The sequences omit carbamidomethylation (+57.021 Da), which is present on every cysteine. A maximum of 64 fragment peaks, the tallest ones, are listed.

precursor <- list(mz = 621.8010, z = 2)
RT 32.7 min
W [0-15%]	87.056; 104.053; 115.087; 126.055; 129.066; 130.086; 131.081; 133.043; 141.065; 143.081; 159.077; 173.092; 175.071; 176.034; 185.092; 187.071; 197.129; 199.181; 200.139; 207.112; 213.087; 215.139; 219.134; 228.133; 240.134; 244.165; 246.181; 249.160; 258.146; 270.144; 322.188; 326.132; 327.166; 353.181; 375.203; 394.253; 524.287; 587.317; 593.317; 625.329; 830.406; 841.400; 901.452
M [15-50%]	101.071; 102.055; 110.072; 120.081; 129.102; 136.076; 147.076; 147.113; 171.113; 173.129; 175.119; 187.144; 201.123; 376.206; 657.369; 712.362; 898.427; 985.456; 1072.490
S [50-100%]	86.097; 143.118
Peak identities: imm(L/I) 86.097; a2 143.118; y10 1072.490; b2 171.113; y1 175.119; y8 898.427; imm(Y) 136.076; y6 712.362; imm(E) 102.055; y9 985.456; int(IS-CO) 173.129; int(IS) 201.123; int(SS-CO) 147.076; b3 258.146; b3-H2O 240.134; y7 841.400; y5 625.329; int(GE-CO) 159.077; y4 524.287; int(SS) 175.071; int(GE) 187.071; b4-H2O 327.166
Matches:
  GISSGESTSYVR (prob. 0.99)
Mods: none
Formula: C51H83N15O21
Mass error: -1.1 ppm
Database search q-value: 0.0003
Protein's organism: Giardia intestinalis
Neutral mass: 1241.587 Da

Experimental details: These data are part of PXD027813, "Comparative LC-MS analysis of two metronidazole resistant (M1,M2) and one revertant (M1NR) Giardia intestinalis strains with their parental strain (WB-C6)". The sample derives from Giardia lamblia ATCC 50803. Sample conditions: material: trophozoite cells; medium: TYI-S-33; strain: WB-C6; genotype: parental, metronidazole sensitive. The enzyme used for digestion was trypsin. Precursors were fragmented using HCD; instrument: Q Exactive Plus.